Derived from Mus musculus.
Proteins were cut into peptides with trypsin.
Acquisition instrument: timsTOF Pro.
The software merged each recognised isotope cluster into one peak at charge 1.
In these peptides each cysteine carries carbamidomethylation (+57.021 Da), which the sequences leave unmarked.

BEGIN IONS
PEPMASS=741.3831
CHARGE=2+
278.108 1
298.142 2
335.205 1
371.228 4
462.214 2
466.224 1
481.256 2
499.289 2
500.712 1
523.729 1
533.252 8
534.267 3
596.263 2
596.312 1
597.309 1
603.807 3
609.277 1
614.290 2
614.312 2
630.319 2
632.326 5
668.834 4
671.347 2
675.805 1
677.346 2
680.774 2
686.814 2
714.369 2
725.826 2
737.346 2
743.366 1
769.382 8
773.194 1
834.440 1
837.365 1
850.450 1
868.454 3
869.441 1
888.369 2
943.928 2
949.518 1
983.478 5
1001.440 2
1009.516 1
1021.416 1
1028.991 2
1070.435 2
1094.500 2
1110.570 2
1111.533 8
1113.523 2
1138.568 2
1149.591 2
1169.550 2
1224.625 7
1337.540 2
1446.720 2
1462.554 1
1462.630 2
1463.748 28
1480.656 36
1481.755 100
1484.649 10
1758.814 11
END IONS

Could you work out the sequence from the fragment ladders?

Precursor at m/z 741.3831 and 2+, hence neutral mass 1480.752 Da.

y series, C-terminal end first, starting from the mass of water plus a proton (19.018):
y? 462.214: +443.196 = residues not identified by this step
y? 533.252: +71.038 = A
y? 632.326: +99.074 = V
y? 769.382: +137.056 = H
y? 868.454: +99.072 = V
y? 983.478: +115.024 = D
y? 1111.533: +128.055 = Q
y? 1224.625: +113.092 = L/I
Delta (MH+ - last y): 257.13 = perhaps A + W, or E + K, or R + T (order unknown)

b ions, from the N-terminus, starting at a proton (1.007):
b? 371.228: +370.221 = residues not identified by this step
b? 499.289: +128.061 = Q
b? 614.312: +115.023 = D
b? 850.450: +236.138 = perhaps H + V (order unknown)
b? 949.518: +99.068 = V
b? 1149.591: +200.073 = perhaps A + E (order unknown)
Subtract the last b ion from the whole peptide (MH+, less water): 314.16 = perhaps K + W, or Q + W (order unknown)

Joining the ladders at b 1149.591 and y 462.214: 129.04 = E

Sequence with mass gaps: [257.13 Da]LQDVHVAE[314.16 Da]. L is written for L/I.

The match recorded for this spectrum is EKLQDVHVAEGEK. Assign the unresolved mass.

257.13 = EK (calculated 257.138)
314.16 = GEK (calculated 314.159)
Peptide mass: 1480.752 Da (calculated).

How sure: 0.99
Peak assignments: b3 at 371.23, y4 at 462.21, b4 at 499.29, y5 at 533.25, b5-H2O at 596.31, b11(2+) at 603.81, b5 at 614.31, y6 at 632.33, y7 at 769.38, b7 at 850.45, y8 at 868.45, b8 at 949.52, y9 at 983.48, y10-NH3 at 1094.50, y10 at 1111.53, b10 at 1149.59, y11 at 1224.63, prec at 1481.76